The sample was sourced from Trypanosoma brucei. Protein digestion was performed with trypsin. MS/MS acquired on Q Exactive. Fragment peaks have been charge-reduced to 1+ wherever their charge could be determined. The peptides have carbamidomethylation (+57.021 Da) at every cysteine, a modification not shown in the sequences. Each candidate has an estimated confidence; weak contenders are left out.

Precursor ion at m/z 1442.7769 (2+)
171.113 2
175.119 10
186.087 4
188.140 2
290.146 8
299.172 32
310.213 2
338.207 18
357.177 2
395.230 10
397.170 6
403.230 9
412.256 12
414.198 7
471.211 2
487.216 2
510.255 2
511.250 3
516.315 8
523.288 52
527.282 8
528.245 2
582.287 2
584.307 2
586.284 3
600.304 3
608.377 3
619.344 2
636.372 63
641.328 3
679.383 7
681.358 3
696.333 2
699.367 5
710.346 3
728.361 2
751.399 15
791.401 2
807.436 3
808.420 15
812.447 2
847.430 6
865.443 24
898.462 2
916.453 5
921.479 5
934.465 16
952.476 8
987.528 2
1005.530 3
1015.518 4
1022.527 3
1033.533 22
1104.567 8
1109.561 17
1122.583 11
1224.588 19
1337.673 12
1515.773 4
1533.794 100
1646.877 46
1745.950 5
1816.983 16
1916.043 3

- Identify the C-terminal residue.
  Arginine, R.

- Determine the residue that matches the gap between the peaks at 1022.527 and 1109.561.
  Spacing 87.034 -> serine (S), residue mass 87.032.

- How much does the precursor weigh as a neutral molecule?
  Using (m/z − 1.00728) × 2, the mass is 2883.539 Da.

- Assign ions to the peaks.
  175.119 y1 | 290.146 y2 | 403.230 y3 | 516.315 y4 | 679.383 y5 | 807.436 y6 | 921.479 y7 | 1022.527 y8 | 1109.561 y9 | 1224.588 y10 | 1337.673 y11 | 1533.794 y13 | 1646.877 y14 | 1745.950 y15 | 1816.983 y16 | 1916.043 y17 | 412.256 b4 | 1515.773 y13-H2O | 338.207 b3-NH3 | 395.230 b4-NH3 | 523.288 b5-NH3 | 636.372 b6-NH3 | 751.399 b7-NH3 | 808.420 b8-NH3 | 865.443 b9-NH3 | 952.476 b10-NH3 | 1122.583 b12-NH3 | 171.113 int LG | 186.087 int GQ | 299.172 int LGQ | 310.213 int VLP | 357.177 int QLD | 414.198 int GQLD

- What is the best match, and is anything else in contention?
  QILGQLDGGSVAVLPVIDSTNQYLLDR
Confidence in the match: 0.99
Other possibilities: none in contention

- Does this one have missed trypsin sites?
  There are none.

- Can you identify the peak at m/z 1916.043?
  The peak at m/z 1916.043 is y17: the last 17 residues (VAVLPVIDSTNQYLLDR), charge 1+.